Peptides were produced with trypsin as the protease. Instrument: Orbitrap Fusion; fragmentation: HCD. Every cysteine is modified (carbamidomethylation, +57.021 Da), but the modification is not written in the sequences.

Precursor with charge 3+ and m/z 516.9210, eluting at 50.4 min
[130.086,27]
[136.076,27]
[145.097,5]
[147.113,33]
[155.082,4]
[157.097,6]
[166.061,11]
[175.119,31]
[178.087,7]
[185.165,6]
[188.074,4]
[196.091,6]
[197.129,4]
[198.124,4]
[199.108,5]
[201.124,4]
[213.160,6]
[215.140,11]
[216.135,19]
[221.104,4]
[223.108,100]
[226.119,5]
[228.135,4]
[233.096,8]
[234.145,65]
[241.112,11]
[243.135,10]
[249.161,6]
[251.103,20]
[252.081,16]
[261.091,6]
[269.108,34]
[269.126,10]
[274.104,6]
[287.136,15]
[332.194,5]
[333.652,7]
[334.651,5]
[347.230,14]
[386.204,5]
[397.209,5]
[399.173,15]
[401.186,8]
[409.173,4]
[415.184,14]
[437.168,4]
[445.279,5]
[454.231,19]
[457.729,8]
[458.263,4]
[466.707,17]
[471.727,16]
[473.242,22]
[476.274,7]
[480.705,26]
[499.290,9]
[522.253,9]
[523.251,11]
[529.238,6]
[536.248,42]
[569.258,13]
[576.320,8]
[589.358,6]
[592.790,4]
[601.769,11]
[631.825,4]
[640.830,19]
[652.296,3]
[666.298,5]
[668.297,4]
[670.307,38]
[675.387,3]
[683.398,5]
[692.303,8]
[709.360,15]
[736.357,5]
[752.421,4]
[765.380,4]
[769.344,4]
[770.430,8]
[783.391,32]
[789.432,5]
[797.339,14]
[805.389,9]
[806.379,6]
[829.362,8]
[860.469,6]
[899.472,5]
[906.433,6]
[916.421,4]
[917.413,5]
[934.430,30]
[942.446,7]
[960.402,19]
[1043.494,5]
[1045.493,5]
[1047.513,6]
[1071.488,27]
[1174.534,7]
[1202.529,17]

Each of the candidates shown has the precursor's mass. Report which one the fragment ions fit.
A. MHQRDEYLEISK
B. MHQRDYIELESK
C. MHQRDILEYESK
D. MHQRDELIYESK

A, that is, MHQRDEYLEISK.

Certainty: very high, 99%
Ions assigned:
m/z 147.11: y1
m/z 234.15: y2
m/z 347.23: y3
m/z 476.27: y4
m/z 589.36: y5
m/z 752.42: y6
m/z 640.83: y10++
m/z 709.36: y11++
m/z 473.24: y11+++
m/z 269.11: b2
m/z 668.30: b5
m/z 334.65: b5++
m/z 797.34: b6
m/z 399.17: b6++
m/z 960.40: b7
m/z 480.71: b7++
m/z 1202.53: b9
m/z 601.77: b9++
m/z 130.09: y1-NH3
m/z 216.14: y2-H2O
m/z 458.26: y4-H2O
m/z 631.83: y10-H2O++
m/z 241.11: a2
m/z 769.34: a6
m/z 1174.53: a9
m/z 529.24: int. QRDE
m/z 136.08: imm(Y)
Probably co-isolated: ATANVMLGQK, charge 2, m/z 516.78; its peaks: y3 332.19, y4 445.28, y5 576.32, y6 675.39, y7 789.43, y8 860.47